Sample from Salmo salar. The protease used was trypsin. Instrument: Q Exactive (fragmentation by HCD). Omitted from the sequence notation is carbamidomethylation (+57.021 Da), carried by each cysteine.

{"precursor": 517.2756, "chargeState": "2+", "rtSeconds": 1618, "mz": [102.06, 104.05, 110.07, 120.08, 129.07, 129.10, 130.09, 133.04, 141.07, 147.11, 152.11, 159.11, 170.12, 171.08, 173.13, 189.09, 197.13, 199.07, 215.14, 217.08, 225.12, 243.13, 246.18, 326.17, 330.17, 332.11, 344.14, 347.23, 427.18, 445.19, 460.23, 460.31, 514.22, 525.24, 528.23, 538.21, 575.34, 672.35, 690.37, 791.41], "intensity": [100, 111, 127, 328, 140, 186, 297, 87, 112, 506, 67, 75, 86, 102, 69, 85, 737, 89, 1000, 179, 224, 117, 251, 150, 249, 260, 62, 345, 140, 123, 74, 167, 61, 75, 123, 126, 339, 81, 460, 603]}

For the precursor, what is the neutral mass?
First m/z − 1.00728, then × 2: 1032.537 Da.

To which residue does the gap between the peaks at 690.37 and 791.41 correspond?
Subtraction gives 101.04, which matches the residue mass of threonine (T) (101.05).

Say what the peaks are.
215.14 is a2 | 791.41 is y7 | 147.11 is y1 | 690.37 is y6 | 347.23 is y3 | 575.34 is y5 | 130.09 is y1-NH3 | 332.11 is internal-TDD | 246.18 is y2 | 330.17 is internal-LTD | 225.12 is b2-H2O | 129.10 is y1-H2O | 217.08 is internal-TD | 460.31 is y4 | 326.17 is b3-H2O | 445.19 is internal-LTDD | 243.13 is b2 | 102.06 is a1 | 199.07 is internal-TD-H2O | 189.09 is internal-TD-CO | 672.35 is y6-H2O | 344.14 is internal-DDL

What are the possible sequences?
ELTDDLTVK
Confidence in the match: 99%

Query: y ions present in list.
y1, y2, y3, y4, y5, y6 and y7.

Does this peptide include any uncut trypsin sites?
No site was missed.

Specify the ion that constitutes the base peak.
m/z 215.14 is due to a2, that is, the first 2 residues (EL), charge 1+, minus CO.